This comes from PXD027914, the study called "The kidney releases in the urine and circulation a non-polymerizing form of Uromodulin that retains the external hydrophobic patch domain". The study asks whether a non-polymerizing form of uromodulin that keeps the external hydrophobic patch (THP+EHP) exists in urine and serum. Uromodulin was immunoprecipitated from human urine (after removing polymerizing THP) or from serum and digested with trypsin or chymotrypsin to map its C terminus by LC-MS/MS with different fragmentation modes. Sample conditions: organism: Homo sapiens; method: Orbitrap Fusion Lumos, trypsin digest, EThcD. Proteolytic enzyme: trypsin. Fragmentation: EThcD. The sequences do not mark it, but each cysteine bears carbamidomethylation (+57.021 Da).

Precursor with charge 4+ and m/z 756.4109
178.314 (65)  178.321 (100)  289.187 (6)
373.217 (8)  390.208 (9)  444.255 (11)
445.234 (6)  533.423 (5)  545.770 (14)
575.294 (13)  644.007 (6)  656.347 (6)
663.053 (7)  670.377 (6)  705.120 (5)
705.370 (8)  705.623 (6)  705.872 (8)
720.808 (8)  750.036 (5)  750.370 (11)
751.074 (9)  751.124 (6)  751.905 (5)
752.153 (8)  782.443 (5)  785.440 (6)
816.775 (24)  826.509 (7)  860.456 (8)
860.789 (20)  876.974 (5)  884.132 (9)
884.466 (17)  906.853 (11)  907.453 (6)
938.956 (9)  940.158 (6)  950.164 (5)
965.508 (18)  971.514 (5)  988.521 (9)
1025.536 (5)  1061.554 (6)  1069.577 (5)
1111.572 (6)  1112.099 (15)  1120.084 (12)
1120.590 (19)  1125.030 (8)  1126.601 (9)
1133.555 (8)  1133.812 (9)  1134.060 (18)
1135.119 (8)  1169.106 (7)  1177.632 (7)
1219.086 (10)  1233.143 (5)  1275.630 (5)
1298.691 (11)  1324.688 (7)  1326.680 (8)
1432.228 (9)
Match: IIEVSGADIENIQLDGKPLTDLLMAPTR (0.90)
Mods: none | Monoisotopic mass: 3021.6056 Da | Error: +2.9 ppm | Explained intensity: 20% | Cleavages seen: 8 of 27 | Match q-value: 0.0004 | Residues whose order the peaks leave open: I1-E3, V4-S5, G6-A7, D8-I12, Q13-D21, P26-R28
Explained peaks: 373.217 [y3], 444.255 [y4], 575.294 [y5], 670.377 [b7], 751.905 [parent-H2O++++], 752.153 [parent-NH3++++], 785.440 [z7], 876.974 [z16++], 884.466 [z25+++], 1111.572 [b21++], 1120.084 [c21++], 1120.590 [c21++ isotope], 1169.106 [z21++], 1233.143 [z23++], 1298.691 [c24++]